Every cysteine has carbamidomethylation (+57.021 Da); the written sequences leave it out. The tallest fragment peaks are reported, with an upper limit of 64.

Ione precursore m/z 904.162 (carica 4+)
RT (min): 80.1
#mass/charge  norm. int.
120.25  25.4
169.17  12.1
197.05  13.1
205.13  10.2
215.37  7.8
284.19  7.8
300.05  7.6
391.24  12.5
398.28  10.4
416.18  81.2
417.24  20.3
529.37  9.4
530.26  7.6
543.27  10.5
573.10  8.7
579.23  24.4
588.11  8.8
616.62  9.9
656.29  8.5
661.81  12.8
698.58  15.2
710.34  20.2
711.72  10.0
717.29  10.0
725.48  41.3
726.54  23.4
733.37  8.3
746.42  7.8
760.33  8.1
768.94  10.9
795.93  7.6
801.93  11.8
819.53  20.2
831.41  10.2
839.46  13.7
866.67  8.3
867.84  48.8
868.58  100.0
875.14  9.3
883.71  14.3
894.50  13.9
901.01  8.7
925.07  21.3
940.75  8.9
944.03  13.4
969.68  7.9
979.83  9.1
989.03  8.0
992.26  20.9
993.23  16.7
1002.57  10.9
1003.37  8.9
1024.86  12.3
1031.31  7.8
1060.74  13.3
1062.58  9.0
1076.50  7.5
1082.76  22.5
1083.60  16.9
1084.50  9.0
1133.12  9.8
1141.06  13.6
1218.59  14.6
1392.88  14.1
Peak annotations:
m/z 710.34: y7
m/z 839.46: y8
m/z 1002.57: y9
m/z 1218.59: y11
m/z 867.84: y16++
m/z 205.13: b2
m/z 391.24: b4
m/z 725.48: b13++
m/z 940.75: b17++
m/z 1076.50: b10-NH3
m/z 875.14: b16-H2O++
m/z 579.23: y16+++ or y5-NH3
m/z 768.94: b14++ or y14++
m/z 819.53: b15++ or y15++
m/z 989.03: y18++ or b18++
m/z 120.25: F immonium
m/z 1003.37: y9 13C
Likeliest peptide: FGADPYHTGFQLDSTELPTNGFTDYEGGNLGHR (highly likely)
Elemental formula: C160H225N43O54 | Monoisotopic mass: 3612.6182 Da | Bonds covered: 8 of 32 | Measured neutral mass: 3612.619 Da

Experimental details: In terms of species, the sample is from Methylorubrum extorquens PA1. Conditions of this sample: strain: PA1; material: bacterial cells. The enzyme used for digestion was trypsin. The fragmentation method was HCD, and the measurements were made on Orbitrap Fusion. Low-resolution MS/MS; allow 0.5 m/z on fragment masses.